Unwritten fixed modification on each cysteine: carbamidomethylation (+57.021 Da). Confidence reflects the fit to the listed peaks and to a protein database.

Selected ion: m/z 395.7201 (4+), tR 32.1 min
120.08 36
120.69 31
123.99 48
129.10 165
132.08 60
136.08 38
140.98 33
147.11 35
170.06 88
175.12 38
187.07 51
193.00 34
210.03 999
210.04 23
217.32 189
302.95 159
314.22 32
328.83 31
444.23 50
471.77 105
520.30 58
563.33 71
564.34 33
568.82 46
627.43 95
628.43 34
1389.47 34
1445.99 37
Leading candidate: WKEPPGEEPVRKK
Estimated confidence: 0.90
Next best: none in contention
Chemical formula: C72H114N20O20; Calculated monoisotopic mass: 1578.8518 Da; Precursor error: -0.3 ppm; Explained intensity: 22%; Source protein: Spindlin interactor and repressor of chromatin-binding protein (SPINDOC, Q9BUA3); Position in protein: 219-231; Protein's organism: Homo sapiens; Precursor neutral mass: 1578.851 Da; Order taken from the database: W1-E3, G6-E8, P9-K12
Annotated peaks: y1 = 147.11, y5 = 627.43, y5^2+ = 314.22, y8^2+ = 471.77, y9^2+ = 520.30, y10^2+ = 568.82, b3 = 444.23, y1-18 = 129.10

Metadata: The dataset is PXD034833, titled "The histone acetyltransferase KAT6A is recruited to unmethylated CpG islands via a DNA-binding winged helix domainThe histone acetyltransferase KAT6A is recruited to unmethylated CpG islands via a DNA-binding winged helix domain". Species of origin: Homo sapiens. Sample conditions: strain: HEK293; material: cells; extract: FLAG immunoprecipitation. Cleaved with trypsin. Setup: Q Exactive HF, HCD.